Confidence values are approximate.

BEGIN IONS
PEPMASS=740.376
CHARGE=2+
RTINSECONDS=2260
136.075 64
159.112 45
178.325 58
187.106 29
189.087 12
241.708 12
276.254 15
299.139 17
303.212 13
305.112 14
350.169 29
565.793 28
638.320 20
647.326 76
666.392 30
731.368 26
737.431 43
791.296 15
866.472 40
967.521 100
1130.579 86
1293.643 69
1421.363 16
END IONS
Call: SVYYTEASYIRK, confident
Modified residues: none; Elemental formula: C68H102N16O21; Explained intensity: 82%; Backbone bonds with an ion: 7 of 11; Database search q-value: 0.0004; Source protein: Alpha/Beta hydrolase fold (FGENESH: predicted gene_7.527, A0A0K3CM98); Location: 238-249; Taxon: Rhodotorula toruloides; Stretches of unproven order: S1-V2, S8-I10, R11-K12
Peak assignments: immonium Y (136.075); a2 (159.112); b2 (187.106); y2 (303.212); b3 (350.169); y9^2 (565.793); y10-H2O^2 (638.320); y10^2 (647.326); y5 (666.392); precursor-H2O^2 (731.368); y6 (737.431); y7 (866.472); y8 (967.521); y9 (1130.579); y10 (1293.643)

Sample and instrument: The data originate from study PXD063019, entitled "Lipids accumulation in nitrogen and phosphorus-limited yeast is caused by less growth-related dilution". Species in the dataset: Yarrowia lipolytica and Rhodotorula toruloides. The sample: strain: IFO0880; material: cells; method: label-free data-dependent acquisition, Orbitrap Fusion Lumos. Digestion: trypsin. Dissociation method: HCD.